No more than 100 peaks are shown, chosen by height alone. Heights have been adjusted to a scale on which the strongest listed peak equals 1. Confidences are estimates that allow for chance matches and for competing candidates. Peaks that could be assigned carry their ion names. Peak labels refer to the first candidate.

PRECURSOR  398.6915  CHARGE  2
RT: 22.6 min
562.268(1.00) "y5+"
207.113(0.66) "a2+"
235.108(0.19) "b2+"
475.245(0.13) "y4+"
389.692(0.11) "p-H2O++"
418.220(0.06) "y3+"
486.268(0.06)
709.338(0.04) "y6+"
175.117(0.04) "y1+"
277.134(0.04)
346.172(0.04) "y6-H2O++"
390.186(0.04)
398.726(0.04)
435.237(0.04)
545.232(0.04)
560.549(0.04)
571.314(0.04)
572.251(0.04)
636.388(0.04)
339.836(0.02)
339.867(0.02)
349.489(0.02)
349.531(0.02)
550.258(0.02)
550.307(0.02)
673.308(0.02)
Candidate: SFSGGWR
Probability correct: 99%
Modifications: none; Molecular formula: C36H49N11O10; Share of listed intensity explained: 79%; Bonds covered: 5 of 6; Species: Cicer arietinum

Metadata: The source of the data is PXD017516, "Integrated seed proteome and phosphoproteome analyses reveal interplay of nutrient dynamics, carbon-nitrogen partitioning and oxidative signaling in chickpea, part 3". In terms of species, the sample is from Cicer arietinum. Phosphoproteome study of chickpea seeds across three sequential developmental phases (nutrient synthesis, accumulation and utilization), spanning the photoheterotrophic developing seed to mature and germinating seeds. TiO2-enriched phosphopeptides from each phase were analysed in triplicate. The digest was prepared with trypsin. Acquisition instrument: TripleTOF 6600.